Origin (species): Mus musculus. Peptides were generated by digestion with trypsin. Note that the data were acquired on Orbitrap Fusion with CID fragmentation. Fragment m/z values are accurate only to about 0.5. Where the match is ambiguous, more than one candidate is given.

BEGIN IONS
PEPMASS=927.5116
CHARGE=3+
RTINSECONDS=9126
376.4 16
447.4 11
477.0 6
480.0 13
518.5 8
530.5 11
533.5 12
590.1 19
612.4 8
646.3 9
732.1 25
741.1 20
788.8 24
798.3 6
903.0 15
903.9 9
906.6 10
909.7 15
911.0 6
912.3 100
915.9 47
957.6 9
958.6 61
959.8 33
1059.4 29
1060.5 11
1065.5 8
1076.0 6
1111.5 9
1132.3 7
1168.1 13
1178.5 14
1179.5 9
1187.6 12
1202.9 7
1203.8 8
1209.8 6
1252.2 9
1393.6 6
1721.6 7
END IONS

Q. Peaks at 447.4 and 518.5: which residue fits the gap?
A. Peak-to-peak difference 71.1; matches alanine (A), residue mass 71.0.

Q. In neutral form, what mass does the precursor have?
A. 2779.513 Da, obtained as 3 × (m/z − 1.00728).

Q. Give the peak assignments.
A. y1 at 376.4, y2 at 447.4, y3 at 518.5, y4 at 646.3, y7 at 958.6, y7²⁺ at 480.0, y8 at 1059.4, y8²⁺ at 530.5, y9 at 1187.6, b4 at 612.4, b7²⁺ at 477.0, b8 at 1065.5, b8²⁺ at 533.5, b9 at 1178.5, b9²⁺ at 590.1, b11 at 1393.6, b12²⁺ at 741.1, b14 at 1721.6, b15²⁺ at 912.3, b19²⁺ at 1132.3, b20²⁺ at 1168.1, b21²⁺ at 1202.9, y18-H2O²⁺ at 1076.0, b12-H2O²⁺ at 732.1, b15-H2O²⁺ at 903.0, y8 M+1 at 1060.5, b9 M+1 at 1179.5

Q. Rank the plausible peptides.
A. [+229.1629]-GLPDPQDIISQSLQTPSQQAAK[+229.1629] [confident]

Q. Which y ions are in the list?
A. y1, y2, y3, y4, y7, y8 and y9.

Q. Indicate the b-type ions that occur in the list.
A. b4, b7, b8, b9, b11, b12, b14, b15, b19, b20 and b21.

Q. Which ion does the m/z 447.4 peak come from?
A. The peak at m/z 447.4 belongs to y2, i.e. the last 2 residues (AK), charge 1+.

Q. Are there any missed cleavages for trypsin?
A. Missed sites: 0.